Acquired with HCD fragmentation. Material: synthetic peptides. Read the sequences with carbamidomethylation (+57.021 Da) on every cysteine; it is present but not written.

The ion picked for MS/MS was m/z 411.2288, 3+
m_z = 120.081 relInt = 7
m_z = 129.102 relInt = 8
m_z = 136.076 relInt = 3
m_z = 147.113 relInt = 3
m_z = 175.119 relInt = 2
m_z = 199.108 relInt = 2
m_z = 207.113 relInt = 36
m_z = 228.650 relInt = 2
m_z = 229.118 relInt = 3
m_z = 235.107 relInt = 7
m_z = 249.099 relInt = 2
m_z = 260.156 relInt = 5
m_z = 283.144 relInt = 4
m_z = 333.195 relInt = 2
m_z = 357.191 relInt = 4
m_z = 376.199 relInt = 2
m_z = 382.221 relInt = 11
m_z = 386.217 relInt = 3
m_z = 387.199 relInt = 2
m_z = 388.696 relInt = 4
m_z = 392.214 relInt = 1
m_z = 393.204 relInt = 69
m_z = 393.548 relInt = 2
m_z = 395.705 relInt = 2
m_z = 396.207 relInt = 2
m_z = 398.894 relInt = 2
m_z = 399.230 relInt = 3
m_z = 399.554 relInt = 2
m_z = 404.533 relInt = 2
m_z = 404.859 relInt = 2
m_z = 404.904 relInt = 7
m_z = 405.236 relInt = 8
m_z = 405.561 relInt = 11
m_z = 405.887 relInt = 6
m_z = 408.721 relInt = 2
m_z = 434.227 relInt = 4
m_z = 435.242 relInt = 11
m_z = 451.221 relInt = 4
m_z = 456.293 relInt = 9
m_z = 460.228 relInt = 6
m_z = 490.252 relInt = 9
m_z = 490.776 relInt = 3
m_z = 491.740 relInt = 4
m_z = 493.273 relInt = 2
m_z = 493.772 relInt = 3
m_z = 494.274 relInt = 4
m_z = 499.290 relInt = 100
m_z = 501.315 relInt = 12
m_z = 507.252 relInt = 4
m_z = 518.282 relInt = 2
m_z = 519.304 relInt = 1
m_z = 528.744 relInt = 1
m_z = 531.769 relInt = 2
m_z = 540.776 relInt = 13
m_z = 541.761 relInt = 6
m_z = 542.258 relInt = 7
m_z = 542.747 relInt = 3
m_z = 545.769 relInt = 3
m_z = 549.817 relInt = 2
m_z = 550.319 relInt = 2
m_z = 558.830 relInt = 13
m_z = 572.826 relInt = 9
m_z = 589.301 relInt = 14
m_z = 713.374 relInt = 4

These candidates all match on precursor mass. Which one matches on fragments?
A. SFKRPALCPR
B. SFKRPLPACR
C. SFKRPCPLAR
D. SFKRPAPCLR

SFKRPCPLAR, choice C.

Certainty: very high
Labelled peaks:
120.081  Imm-F
175.119  y1
207.113  a2
228.650  y4++
235.107  b2
260.156  b4++
333.195  y8+++
357.191  y6++
382.221  y9+++
388.696  b6++
435.242  y7++
456.293  y4
490.776  y8-NH3++
499.290  y8++
519.304  b4
572.826  y9++
713.374  y6